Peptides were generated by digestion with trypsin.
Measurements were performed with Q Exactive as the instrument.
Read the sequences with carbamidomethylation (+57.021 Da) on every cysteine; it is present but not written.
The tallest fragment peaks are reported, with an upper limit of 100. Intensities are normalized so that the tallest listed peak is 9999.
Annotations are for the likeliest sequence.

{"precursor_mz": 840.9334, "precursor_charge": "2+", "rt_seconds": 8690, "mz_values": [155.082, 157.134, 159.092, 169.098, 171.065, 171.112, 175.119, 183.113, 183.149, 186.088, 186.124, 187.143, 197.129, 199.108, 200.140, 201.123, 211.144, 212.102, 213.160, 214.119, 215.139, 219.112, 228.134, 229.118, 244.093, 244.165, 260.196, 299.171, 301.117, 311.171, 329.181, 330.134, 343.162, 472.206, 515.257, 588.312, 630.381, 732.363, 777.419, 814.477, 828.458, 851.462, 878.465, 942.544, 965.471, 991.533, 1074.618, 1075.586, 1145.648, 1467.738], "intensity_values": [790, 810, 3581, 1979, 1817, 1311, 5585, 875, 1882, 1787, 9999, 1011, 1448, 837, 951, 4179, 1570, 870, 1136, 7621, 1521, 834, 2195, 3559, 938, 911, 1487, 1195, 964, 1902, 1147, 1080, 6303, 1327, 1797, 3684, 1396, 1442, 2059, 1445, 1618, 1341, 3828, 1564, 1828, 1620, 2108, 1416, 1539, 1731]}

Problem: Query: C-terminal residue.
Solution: Lysine, K.

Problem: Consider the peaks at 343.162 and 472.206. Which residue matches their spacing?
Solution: The gap comes to 129.044. The residue that fits is glutamate (E), residue mass 129.043.

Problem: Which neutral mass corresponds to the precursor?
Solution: Multiplying (m/z − 1.00728) by 2 gives a neutral mass of 1679.852 Da.

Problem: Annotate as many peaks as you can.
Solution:
- y2, 260.196
- y6, 630.381
- y7, 777.419
- y8, 878.465
- y13, 1467.738
- b2, 214.119
- b3, 343.162
- b4, 472.206
- y10-CH4SO, 1074.618
- y11-CH4SO, 1145.648
- a2, 186.124

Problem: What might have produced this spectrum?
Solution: NVEEAFLTM[+15.9949]AGELIK, probability 99%

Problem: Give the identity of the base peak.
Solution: For m/z 186.124, the assignment is a2: the first 2 residues (NV), charge 1+, minus CO.

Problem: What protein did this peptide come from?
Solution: Rab-type small G protein (THAPSDRAFT_843, B8CF84, Thalassiosira pseudonana), residues 164 to 178.

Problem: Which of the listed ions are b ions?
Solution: b2, b3 and b4.

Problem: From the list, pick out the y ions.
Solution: y2, y6, y7, y8 and y13.